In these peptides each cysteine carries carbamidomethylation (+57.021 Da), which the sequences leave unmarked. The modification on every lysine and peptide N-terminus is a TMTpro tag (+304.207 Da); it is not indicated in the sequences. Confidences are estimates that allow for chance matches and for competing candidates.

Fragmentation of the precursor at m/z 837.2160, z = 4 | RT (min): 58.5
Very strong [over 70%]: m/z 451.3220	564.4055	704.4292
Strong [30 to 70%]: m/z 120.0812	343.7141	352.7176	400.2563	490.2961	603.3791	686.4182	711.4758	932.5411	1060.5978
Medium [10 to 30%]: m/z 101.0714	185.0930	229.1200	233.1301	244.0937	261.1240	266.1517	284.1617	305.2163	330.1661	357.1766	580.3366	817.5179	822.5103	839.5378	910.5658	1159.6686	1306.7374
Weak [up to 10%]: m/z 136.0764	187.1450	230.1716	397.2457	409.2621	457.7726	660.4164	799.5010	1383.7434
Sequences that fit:
  GQLTIDQVFPYPSVLSEEQAQFLK (prob. 0.99)
Modified residues: only the fixed ones | Chemical formula: C142[13C]14H243N31[15N]4O45 | Calculated mass: 3344.8153 Da | Error: +5.8 ppm | Matched intensity: 84% | Taxon: Mus musculus | Observed mass: 3344.835 Da
Identified fragments: 101.0714 (immonium Q); 120.0812 (immonium F); 136.0764 (immonium Y); 185.0930 (int PS); 229.1200 (int ID); 233.1301 (int PY-28); 244.0937 (int DQ); 261.1240 (int PY); 266.1517 (int PSV-18); 284.1617 (int PSV); 305.2163 (cleaved tag); 330.1661 (int TID); 357.1766 (int IDQ); 397.2457 (int PSVL); 451.3220 (y1); 490.2961 (b2); 564.4055 (y2); 603.3791 (b3); 686.4182 (b4-18); 704.4292 (b4); 711.4758 (y3); 799.5010 (b5-18); 817.5179 (b5); 822.5103 (y4-17); 839.5378 (y4); 910.5658 (y5); 932.5411 (b6); 1060.5978 (b7); 1159.6686 (b8); 1306.7374 (b9); 1383.7434 (y9)

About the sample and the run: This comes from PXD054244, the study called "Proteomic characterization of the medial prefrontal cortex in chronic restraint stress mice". Biological source: Mus musculus. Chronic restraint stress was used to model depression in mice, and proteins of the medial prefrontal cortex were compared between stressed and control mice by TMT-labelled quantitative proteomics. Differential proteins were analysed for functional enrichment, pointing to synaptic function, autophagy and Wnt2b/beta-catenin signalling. Conditions of this sample: material: medial prefrontal cortex. Enzymatic digestion was performed using trypsin. Which instrument? Orbitrap Fusion Lumos.